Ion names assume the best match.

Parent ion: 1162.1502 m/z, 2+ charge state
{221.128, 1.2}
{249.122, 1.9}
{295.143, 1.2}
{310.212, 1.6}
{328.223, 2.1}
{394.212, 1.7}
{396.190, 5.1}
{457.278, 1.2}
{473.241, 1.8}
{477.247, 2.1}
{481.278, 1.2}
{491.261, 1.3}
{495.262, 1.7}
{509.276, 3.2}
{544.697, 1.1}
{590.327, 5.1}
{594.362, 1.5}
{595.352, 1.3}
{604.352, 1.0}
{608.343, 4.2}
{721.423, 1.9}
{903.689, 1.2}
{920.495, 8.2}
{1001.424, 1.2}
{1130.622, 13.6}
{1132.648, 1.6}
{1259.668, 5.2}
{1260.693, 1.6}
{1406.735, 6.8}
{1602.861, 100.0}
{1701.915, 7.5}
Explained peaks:
int(TF-CO) 221.128
int(TF) 249.122
int(FF) 295.143
b3-H2O 310.212
b3 328.223
int(FFV) 394.212
int(TFF) 396.190
b4-H2O 457.278
int(FFVP) 491.261
b5-H2O 604.352
b6 721.423
y7 920.495
y9 1130.622
y10 1259.668
y11 1406.735
y13 1602.861
y14 1701.915
Best candidate: LITFFVPVFEPLPPQYFIR - strong
PTMs: none
Molecular formula: C119H171N23O25
Source protein: U5 small nuclear ribonucleoprotein 200 kDa helicase (SNRNP200, O75643)
Neutral mass: 2322.286 Da
Termini: one end was not made by the enzyme
Stretches of unproven order: L1-T3, P7-V8, P11-L12, P13-R19

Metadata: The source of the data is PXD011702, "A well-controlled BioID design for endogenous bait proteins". The sample material stems from Homo sapiens. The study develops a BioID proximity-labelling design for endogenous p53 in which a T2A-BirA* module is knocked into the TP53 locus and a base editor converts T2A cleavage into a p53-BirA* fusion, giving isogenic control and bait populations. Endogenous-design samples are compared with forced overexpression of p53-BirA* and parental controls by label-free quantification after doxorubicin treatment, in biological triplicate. The sample: strain: HCT116; material: cells; treatment: doxorubicin and biotin; dose: doxorubicin 1 µM; biotin 50 µM; time: 24 h; medium: McCoy's 5A with dialyzed FBS; extract: streptavidin enrichment of biotinylated proteins. Protease: trypsin. Acquired on Q Exactive. These are deconvoluted peaks, so an ion of higher charge, the precursor included, can appear at its 1+ m/z.